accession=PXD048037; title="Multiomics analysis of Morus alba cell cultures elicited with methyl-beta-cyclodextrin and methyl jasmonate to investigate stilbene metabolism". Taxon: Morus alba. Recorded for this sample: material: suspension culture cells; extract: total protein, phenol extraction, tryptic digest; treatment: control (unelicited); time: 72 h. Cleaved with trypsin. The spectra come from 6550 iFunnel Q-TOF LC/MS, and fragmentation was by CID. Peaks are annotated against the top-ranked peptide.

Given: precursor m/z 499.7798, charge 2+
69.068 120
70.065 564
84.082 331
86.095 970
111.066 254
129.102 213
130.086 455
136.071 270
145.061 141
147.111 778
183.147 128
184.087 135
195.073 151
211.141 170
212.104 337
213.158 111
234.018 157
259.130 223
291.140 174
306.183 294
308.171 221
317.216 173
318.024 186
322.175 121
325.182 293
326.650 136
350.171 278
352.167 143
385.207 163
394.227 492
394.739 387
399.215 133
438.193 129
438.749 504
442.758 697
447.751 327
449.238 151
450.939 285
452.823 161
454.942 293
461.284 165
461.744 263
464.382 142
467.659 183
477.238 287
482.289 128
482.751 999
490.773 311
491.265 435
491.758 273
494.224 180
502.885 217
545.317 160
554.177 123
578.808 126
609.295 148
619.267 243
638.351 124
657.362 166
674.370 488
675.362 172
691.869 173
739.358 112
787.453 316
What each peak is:
ion	m/z
y1	147.111
y3	317.216
y5	545.317
y6	674.370
y7	787.453
y7++	394.227
y8++	442.758
b2	212.104
b3	325.182
b7	739.358
y1-H2O	129.102
y1-NH3	130.086
b2-NH3	195.073
precursor-H2O++	490.773
precursor-NH3++	491.265
Imm-P	70.065
Imm-K-NH3	84.082
Imm-L/I	86.095
Peptide: NPIELDGLK
Estimated probability: 99%
PTMs: none
Share of listed intensity explained: 42%
Cleavages seen: 7 of 8
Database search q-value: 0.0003
Protein: Putative Xaa-Pro aminopeptidase P (L484_009039, W9RAY7)
Location: 325-333
Stretches of unproven order: L5-D6